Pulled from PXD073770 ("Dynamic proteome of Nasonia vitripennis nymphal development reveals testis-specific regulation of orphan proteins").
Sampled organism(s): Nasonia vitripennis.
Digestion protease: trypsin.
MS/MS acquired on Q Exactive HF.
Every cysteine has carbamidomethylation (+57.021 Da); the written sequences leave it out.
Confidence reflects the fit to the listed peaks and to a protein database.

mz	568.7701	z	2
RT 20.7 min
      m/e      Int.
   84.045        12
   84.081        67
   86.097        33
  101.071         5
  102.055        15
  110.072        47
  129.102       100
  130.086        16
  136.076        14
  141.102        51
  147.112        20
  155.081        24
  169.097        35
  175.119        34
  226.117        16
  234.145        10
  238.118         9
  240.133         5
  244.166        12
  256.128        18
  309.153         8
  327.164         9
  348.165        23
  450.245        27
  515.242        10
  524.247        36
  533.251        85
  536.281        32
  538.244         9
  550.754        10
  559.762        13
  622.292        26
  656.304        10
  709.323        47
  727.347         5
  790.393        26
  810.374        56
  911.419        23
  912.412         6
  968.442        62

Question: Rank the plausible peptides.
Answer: APGTTSGDFQR (prob. 99%)

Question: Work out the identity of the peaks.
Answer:
| m/z | ion |
|---|---|
| 175.119 | y1 |
| 450.245 | y3 |
| 622.292 | y5 |
| 709.323 | y6 |
| 810.374 | y7 |
| 911.419 | y8 |
| 968.442 | y9 |
| 533.251 | y10++ |
| 169.097 | b2 |
| 226.117 | b3 |
| 327.164 | b4 |
| 515.242 | b6 |
| 524.247 | y10-H2O++ |
| 309.153 | b4-H2O |
| 141.102 | a2 |
| 559.762 | p-H2O++ |
| 155.081 | int(PG) |
| 238.118 | int(PGT-H2O) |
| 256.128 | int(PGT) |
| 84.045 | immonium Q-NH3 |
| 101.071 | immonium Q |

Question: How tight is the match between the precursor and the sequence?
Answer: The mass error is -0.1 ppm, as the calculated m/z is 568.7702.